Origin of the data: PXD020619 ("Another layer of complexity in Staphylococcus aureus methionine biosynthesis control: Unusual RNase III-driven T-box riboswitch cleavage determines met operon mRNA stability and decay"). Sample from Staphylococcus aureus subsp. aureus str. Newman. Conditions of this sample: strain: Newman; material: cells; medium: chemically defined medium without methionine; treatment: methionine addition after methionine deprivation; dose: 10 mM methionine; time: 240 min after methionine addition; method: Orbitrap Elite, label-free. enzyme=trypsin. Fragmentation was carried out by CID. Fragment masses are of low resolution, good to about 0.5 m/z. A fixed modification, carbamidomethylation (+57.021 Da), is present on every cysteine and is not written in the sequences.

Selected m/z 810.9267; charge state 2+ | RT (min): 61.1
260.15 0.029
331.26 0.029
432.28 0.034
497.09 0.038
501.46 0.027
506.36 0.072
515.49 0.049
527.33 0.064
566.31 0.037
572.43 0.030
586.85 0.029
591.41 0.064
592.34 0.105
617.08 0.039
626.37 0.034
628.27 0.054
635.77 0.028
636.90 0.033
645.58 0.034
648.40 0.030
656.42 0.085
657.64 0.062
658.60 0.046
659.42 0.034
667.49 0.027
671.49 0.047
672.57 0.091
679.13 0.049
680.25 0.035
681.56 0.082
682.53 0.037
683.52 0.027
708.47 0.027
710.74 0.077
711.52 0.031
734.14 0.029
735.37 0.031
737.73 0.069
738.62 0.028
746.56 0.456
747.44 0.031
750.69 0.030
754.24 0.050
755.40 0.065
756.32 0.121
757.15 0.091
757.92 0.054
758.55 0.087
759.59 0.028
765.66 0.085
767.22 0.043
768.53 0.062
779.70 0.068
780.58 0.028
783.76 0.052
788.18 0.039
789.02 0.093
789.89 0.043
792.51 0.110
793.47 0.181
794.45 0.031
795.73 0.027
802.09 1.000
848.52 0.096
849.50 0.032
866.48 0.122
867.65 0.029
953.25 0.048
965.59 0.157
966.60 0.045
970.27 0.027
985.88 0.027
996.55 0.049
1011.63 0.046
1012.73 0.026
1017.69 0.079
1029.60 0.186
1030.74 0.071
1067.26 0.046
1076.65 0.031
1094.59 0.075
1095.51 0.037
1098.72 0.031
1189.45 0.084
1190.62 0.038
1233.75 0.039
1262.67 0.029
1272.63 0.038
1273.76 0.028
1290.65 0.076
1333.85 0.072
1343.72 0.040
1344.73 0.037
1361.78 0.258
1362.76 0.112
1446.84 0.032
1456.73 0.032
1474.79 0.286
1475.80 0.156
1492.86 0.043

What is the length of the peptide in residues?
It contains 14 residues.

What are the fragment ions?
- y2 +LK, 260.15
- y3 +A, 331.26
- y4 +T, 432.28
- y5 +C, 592.34
- y6 +Y, 755.40
- y8 +PL, 965.59
- y9 +E, 1094.59
- y13^2+, 746.56
- b5, 527.33
- b6 +E, 656.42
- b8 +PL, 866.48
- b9 +Y, 1029.60
- b11 +CT, 1290.65
- b12 +A, 1361.78
- b12^2+, 681.56
- b13 +L, 1474.79
- y9-H2O, 1076.65
- y10-NH3, 1233.75
- b7-H2O, 735.37
- b8-H2O, 848.52
- b9-H2O, 1011.63
- b11-H2O, 1272.63
- b12-H2O, 1343.72
- b12-H2O^2+, 672.57
- b13-H2O, 1456.73
- a11, 1262.67
- a13, 1446.84
- parent-H2O^2+, 802.09
- b8 M+1, 867.65
- y8 M+1, 966.60
- b9-H2O M+1, 1012.73
- b9 M+1, 1030.74
- y9 M+1, 1095.51
- b12 M+1, 1362.76
- b13 M+1, 1475.80

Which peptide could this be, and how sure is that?
* EAGIREPLYCTALK, confident, 99%

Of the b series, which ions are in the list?
b5, b6, b8, b9, b11, b12 and b13.

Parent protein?
Putative ABC transporter ATP-binding protein SAV2684 (SAV2684, Q99QV7), residues 242 to 255.

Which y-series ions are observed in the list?
y2, y3, y4, y5, y6, y8, y9 and y13.